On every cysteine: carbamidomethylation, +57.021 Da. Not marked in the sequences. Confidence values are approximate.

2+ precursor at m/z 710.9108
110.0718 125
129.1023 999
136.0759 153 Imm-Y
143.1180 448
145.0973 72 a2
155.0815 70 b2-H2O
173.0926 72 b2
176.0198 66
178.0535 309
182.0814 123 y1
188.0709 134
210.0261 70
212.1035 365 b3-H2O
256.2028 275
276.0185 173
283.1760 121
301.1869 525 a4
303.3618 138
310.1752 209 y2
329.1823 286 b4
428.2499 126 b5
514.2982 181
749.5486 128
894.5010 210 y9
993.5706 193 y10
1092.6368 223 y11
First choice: ATGVVVASKAAGVKY
Conf.: 0.90
Theoretical neutral mass: 1419.8086 Da
Intensity explained: 45%
Bonds covered: 6 of 14
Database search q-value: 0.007
Observed mass: 1419.807 Da

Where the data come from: Species: Macrostomum lignano. Recorded for this sample: strain: DV1; material: adhesive footprints. Digestion: chymotrypsin. Fragmentation by HCD; spectra measured on Q Exactive.